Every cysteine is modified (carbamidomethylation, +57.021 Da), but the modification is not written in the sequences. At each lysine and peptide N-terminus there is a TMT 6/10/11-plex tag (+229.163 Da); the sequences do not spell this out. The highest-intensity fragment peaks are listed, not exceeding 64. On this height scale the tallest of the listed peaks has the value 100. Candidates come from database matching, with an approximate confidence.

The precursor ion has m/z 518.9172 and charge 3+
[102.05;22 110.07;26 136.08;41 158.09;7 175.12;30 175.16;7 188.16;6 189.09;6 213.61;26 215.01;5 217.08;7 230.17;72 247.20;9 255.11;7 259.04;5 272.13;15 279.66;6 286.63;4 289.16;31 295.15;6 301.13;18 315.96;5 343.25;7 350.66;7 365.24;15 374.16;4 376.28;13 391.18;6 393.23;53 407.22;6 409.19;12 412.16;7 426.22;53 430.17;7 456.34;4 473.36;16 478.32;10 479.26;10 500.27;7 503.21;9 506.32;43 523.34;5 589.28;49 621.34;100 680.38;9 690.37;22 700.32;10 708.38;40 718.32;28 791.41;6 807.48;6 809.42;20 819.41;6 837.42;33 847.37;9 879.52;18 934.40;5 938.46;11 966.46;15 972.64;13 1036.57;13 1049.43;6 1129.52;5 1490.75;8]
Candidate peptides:
* YLDSEEYHNR [high]
PTMs: only the fixed ones | Chemical formula: C65[13C]4H100N17[15N]O23 | Calculated mass: 1553.7313 Da | Error: -1.0 ppm | Intensity explained: 82% | Cleavages seen: 9 of 9 | Species: Mus musculus
Fragment assignments:
102.05 → Imm-E
110.07 → Imm-H
136.08 → Imm-Y
158.09 → y1-17
175.12 → y1
189.09 → int SE-28
213.61 → y3^2
217.08 → int SE
230.17 → whole tag
272.13 → y2-17
286.63 → y4-17^2
289.16 → y2
295.15 → y4^2
301.13 → int YH
350.66 → y5-18^2
365.24 → a1
393.23 → b1
409.19 → y3-17
412.16 → int EYH-18
426.22 → y3
430.17 → int EYH
478.32 → a2
506.32 → b2
589.28 → y4
621.34 → b3
680.38 → a4
690.37 → b4-18
700.32 → y5-18
708.38 → b4
718.32 → y5
809.42 → a5
819.41 → b5-18
837.42 → b5
847.37 → y6
934.40 → y7
938.46 → a6
966.46 → b6
1049.43 → y8
1129.52 → b7

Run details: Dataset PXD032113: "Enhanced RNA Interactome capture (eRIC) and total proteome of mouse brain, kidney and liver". The biological source of the sample is Mus musculus. Organ cryosections UV-crosslinked (254 nm) or not, lysed, poly(A) RNPs captured on LNA2.T beads and RNase-eluted; SP3 digestion, TMT10plex labelling, high-pH fractionation; nano-LC C18 on Orbitrap Fusion Lumos, positive DDA. Conditions of this sample: strain: C57BL/6J; genotype: wild type. Peptides were produced with trypsin as the protease. MS/MS acquired on Orbitrap Fusion Lumos.